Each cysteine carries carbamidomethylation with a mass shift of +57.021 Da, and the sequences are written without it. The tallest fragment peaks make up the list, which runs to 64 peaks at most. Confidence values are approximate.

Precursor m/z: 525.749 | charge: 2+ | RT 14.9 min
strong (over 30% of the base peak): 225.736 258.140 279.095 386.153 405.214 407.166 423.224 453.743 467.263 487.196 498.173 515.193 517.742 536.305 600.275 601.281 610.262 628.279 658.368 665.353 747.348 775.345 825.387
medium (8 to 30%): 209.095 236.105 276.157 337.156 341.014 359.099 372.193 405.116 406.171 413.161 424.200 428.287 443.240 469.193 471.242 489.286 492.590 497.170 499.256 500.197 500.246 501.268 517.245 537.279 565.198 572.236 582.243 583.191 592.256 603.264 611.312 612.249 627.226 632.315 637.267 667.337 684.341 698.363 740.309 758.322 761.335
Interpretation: KN[Ammonia-loss]CELFEK (confidence 55%)
Neutral mass: 1049.483 Da
Peaks accounted for: y2 at 276.157, y3 at 423.224, y4 at 536.305, y5 at 665.353, y6 at 825.387, b3 at 386.153, b4 at 515.193, b5 at 628.279, b6 at 775.345, y3-H2O at 405.214, b2-NH3 at 209.095, b4-NH3 at 498.173, b5-H2O at 610.262, b6-NH3 at 758.322, a4 at 487.196, a6 at 747.348, precursor-NH3++ at 517.245

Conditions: Organism of origin: Ovis aries. Proteomic profiling of biodegradable small-diameter tissue-engineered vascular grafts explanted from the sheep carotid artery after long-term implantation, to find molecular signatures of graft remodelling or failure. Grafts are compared with intact contralateral carotid arteries from the same animals. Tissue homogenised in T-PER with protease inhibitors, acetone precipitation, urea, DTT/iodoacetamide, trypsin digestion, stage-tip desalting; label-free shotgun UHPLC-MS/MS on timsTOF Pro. The proteins had been digested by trypsin. The experiment used timsTOF Pro as its mass spectrometer.